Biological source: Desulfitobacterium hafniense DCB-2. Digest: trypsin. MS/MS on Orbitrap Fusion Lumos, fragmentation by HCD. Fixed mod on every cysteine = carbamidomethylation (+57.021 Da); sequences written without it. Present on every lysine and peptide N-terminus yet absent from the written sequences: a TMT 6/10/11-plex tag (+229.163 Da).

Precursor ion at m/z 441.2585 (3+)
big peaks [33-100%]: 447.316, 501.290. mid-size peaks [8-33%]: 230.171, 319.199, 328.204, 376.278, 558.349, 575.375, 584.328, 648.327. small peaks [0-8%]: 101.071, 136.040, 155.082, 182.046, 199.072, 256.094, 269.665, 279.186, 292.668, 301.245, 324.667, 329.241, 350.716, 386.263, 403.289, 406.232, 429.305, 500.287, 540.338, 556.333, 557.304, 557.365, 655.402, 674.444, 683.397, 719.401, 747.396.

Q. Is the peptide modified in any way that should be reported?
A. Yes, the peptide has oxidation on M4.

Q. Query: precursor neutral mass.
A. 1320.754 Da [(m/z − 1.00728) × 3].

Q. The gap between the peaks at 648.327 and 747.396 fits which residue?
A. The residue mass of valine (V) is 99.068, which matches the gap of 99.069.

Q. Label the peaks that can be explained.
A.
m/z 376.28: y1
m/z 447.32: y2
m/z 575.38: y3
m/z 674.44: y4
m/z 329.24: b1
m/z 386.26: b2
m/z 501.29: b3
m/z 648.33: b4
m/z 747.40: b5
m/z 429.31: y2-18
m/z 557.37: y3-18
m/z 558.35: y3-17
m/z 584.33: b4-64
m/z 683.40: b5-64
m/z 301.25: a1
m/z 719.40: a5
m/z 101.07: immonium Q
m/z 230.17: intact tag

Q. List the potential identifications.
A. VGDM[+15.9949]VQAK
ID confidence: very strong

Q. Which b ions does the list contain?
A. b1, b2, b3, b4 and b5.

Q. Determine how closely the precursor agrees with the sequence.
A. The deviation from the calculated m/z of 441.2565 is +4.5 ppm.

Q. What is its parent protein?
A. 4-hydroxy-3-methylbut-2-enyl diphosphate reductase (ispH, B8G2Q3), residues 602 to 609.